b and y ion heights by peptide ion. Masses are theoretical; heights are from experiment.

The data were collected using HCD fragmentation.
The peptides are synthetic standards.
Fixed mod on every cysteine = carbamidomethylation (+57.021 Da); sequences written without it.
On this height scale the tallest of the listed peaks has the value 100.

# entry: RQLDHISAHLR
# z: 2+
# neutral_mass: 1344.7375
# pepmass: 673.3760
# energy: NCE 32
# Mass	intensity %	Annotation
1189.644	16	y10
1171.633	14	b10
1061.585	8	y9
1058.549	8	b9
948.501	8	y8
921.490	13	b8
833.474	99	y7
763.421	3	b6
696.415	4	y6
650.337	3	b5
595.325	6	y10 2+
586.320	10	b10 2+
583.331	9	y5
529.778	17	b9 2+
513.278	100	b4
461.249	2	b8 2+
425.262	3	y3
398.251	3	b3
288.203	4	y2
285.167	3	b2
175.119	41	y1
$$$$

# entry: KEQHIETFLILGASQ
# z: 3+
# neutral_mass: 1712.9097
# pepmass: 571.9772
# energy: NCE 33
# Mass	intensity %	Annotation
1126.589	6	b9
1013.505	5	b8
866.437	2	b7
765.389	2	b6
740.912	1	b13 2+
705.393	7	b12 2+
676.882	5	b11 2+
636.346	4	b5
620.340	30	b10 2+
563.798	68	b9 2+
523.262	6	b4
507.256	29	b8 2+
475.251	3	y5
433.722	7	b7 2+
386.203	1	b3
383.198	6	b6 2+
362.167	4	y4
318.677	1	b5 2+
305.146	3	y3
262.135	1	b4 2+
234.108	97	y2
147.076	100	y1
$$$$

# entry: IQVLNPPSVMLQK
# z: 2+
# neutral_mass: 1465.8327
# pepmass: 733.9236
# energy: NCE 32
# Mass	intensity %	Annotation
1225.697	11	y11
1126.629	13	y10
1013.545	22	y9
899.502	100	y8
802.449	13	y7
705.396	3	y6
618.364	2	y5
568.345	3	b5
519.296	8	y4
454.302	4	b4
450.255	9	y8 2+
401.728	1	y7 2+
388.255	4	y3
341.218	45	b3
275.171	3	y2
242.150	79	b2
147.113	2	y1
$$$$

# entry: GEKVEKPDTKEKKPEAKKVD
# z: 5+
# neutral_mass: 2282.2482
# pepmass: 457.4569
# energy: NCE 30
# Mass	intensity %	Annotation
883.452	1	b8
806.949	3	y14 2+
786.436	10	y7
768.425	1	b7
758.422	3	y13 2+
749.417	2	b13 2+
700.909	5	y12 2+
689.383	2	y6
671.372	3	b6
657.037	5	y17 3+
650.385	3	y11 2+
624.014	3	y16 3+
621.322	2	b11 2+
586.338	14	y10 2+
581.000	4	y15 3+
575.312	14	b15 3+
560.340	6	y5
556.801	2	b10 2+
543.277	18	b5
538.302	80	y14 3+
532.298	10	b14 3+
521.816	9	y9 2+
505.951	9	y13 3+
499.947	7	b13 3+
489.303	6	y4
467.608	100	y12 3+
457.769	8	y8 2+
442.230	47	b8 2+
433.926	5	y11 3+
414.551	1	b11 3+
414.235	24	b4
393.721	25	y7 2+
391.228	1	y10 3+
384.716	3	b7 2+
361.208	7	y3
348.213	5	y9 3+
336.190	2	b6 2+
315.166	5	b3
280.674	44	y5 2+
233.113	6	y2
187.071	14	b2
134.045	15	y1
$$$$

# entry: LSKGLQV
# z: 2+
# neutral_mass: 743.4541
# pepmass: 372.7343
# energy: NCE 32
# Mass	intensity %	Annotation
631.377	82	y6
627.382	15	b6
544.345	30	y5
499.324	31	b5
386.240	64	b4
329.218	12	b3
246.145	25	y2
201.123	23	b2
118.086	100	y1
$$$$

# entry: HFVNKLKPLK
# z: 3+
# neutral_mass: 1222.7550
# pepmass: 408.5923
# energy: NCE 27
# Mass	intensity %	Annotation
867.520	7	b7
840.567	8	y7
739.425	11	b6
726.524	5	y6
626.341	27	b5
598.429	38	y5
543.855	63	y9 2+
539.332	90	b9 2+
498.246	28	b4
485.345	60	y4
482.790	11	b8 2+
470.321	27	y8 2+
434.264	35	b7 2+
420.787	13	y7 2+
384.203	35	b3
370.216	29	b6 2+
363.765	8	y6 2+
357.250	100	y3
313.674	3	b5 2+
299.718	15	y5 2+
285.135	90	b2
260.197	11	y2
243.176	2	y4 2+
147.113	72	y1
$$$$

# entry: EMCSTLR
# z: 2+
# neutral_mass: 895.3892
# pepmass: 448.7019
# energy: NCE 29
# Mass	intensity %	Annotation
767.354	4	y6
636.313	100	y5
476.283	84	y4
389.251	28	y3
384.181	2	y6 2+
318.660	18	y5 2+
288.203	15	y2
261.090	4	b2
175.119	19	y1
$$$$

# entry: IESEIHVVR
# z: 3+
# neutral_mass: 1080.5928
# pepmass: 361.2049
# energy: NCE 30
# Mass	intensity %	Annotation
839.473	6	y7
752.441	14	y6
623.399	33	y5
510.315	100	y4
484.762	4	y8 2+
420.240	23	y7 2+
376.724	3	y6 2+
373.256	56	y3
312.203	24	y5 2+
274.187	22	y2
255.661	62	y4 2+
243.134	7	b2
175.119	33	y1
$$$$

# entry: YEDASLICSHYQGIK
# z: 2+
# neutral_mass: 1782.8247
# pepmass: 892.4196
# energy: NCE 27
# Mass	intensity %	Annotation
1637.726	9	b14
1620.769	2	y14
1524.642	4	b13
1491.726	18	y13
1467.621	8	b12
1376.699	10	y12
1339.562	6	b11
1305.662	34	y11
1218.630	30	y10
1176.499	6	b10
1105.546	70	y9
992.462	100	y8
952.408	2	b8
832.431	29	y7
819.367	3	b14 2+
810.888	16	y14 2+
792.377	8	b7
746.367	44	y13 2+
745.399	12	y6
688.853	27	y12 2+
679.293	21	b6
653.335	18	y11 2+
609.819	7	y10 2+
608.340	16	y5
566.209	11	b5
553.277	5	y9 2+
496.735	2	y8 2+
479.177	12	b4
445.277	9	y4
408.140	29	b3
317.218	15	y3
293.113	19	b2
260.197	2	y2
147.113	14	y1
$$$$

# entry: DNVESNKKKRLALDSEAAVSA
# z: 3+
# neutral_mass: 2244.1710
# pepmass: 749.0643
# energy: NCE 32
# Mass	intensity %	Annotation
1035.053	26	b19 2+
985.519	100	b18 2+
950.000	47	b17 2+
914.482	27	b16 2+
849.960	6	b15 2+
806.444	12	b14 2+
748.931	7	b13 2+
692.389	1	b12 2+
458.188	2	b4
329.146	6	b3
276.155	4	y3
230.077	20	b2
177.087	50	y2
$$$$

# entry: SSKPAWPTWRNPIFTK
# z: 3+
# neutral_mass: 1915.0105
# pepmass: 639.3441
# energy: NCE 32
# Mass	intensity %	Annotation
1516.806	1	y12
1259.690	25	y10
1061.589	3	y8
885.460	1	b15 2+
875.510	2	y7
871.480	4	y14 2+
834.936	3	b14 2+
807.433	100	y13 2+
761.402	5	b13 2+
758.907	11	y12 2+
723.388	21	y11 2+
719.409	2	y6
704.860	2	b12 2+
657.336	3	b6
656.333	7	b11 2+
630.348	26	y10 2+
605.366	3	y5
395.229	14	y3
303.166	4	b3
248.160	16	y2
175.071	2	b2
147.113	14	y1
$$$$

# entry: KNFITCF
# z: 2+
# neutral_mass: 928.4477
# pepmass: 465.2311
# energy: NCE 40
# Mass	intensity %	Annotation
764.376	2	b6
604.345	10	b5
503.298	25	b4
427.165	4	y3
390.214	41	b3
326.117	44	y2
302.676	3	b5 2+
243.145	23	b2
166.086	100	y1
$$$$

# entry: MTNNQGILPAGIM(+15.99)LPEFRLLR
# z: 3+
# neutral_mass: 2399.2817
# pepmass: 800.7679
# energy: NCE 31
# Mass	intensity %	Annotation
1528.867	1	y13
1084.604	5	y19 2+
1043.636	1	y8
1027.583	11	y18 2+
970.561	14	y17 2+
930.552	10	y7
906.532	75	y16 2+
878.021	18	y15 2+
821.479	63	y14 2+
764.937	100	y13 2+
716.411	5	y12 2+
704.457	7	y5
680.892	5	y11 2+
646.261	2	b6
595.839	2	y9 2+
589.240	9	b5
522.322	2	y8 2+
465.780	2	y7 2+
461.181	13	b4
401.287	2	y3
352.732	2	y5 2+
347.138	4	b3
288.203	2	y2
233.095	10	b2
175.119	17	y1
$$$$